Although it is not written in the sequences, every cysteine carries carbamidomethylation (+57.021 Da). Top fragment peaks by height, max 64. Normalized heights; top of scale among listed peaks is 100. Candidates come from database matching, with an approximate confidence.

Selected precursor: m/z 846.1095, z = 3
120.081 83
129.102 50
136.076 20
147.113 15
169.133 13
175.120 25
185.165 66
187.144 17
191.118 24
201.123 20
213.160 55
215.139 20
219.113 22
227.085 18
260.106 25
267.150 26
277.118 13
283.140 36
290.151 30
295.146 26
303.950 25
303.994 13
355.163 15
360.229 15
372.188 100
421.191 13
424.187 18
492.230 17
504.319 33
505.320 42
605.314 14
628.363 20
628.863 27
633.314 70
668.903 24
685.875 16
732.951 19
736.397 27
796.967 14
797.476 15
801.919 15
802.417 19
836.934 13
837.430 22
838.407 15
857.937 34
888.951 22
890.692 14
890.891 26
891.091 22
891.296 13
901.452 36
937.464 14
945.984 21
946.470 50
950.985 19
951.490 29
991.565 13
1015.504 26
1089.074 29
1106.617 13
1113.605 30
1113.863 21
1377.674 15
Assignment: LVFFEVSPVSFHQVSEVLSEEK (strong)
Modified residues: none; Formula: C118H178N26O36; Calculated mass: 2535.2897 Da; Precursor mass error: +6.7 ppm; Share of listed intensity explained: 29%; Bonds covered: 9 of 21; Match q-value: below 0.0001; Protein: Prolyl 3-hydroxylase OGFOD1 (OGFOD1, Q8N543); Taxon: Homo sapiens; Residues the ladder does not order: L1-V2, P8-V17, S19-E21
Fragment annotation: 120.081: immonium F | 185.165: a2 | 213.160: b2 | 129.102: y1-H2O | 901.452: y16++ | 857.937: y15++ | 951.490: y17++ 13C | 1015.504: y18++ | 950.985: y17++ | 424.187: FFE internal | 492.230: y4 | 360.229: b3 | 147.113: y1 | 605.314: y5

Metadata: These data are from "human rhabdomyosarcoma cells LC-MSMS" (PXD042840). Species sampled: Homo sapiens. The digesting enzyme was trypsin. For these measurements the instrument was Q Exactive HF and fragmentation was done by HCD.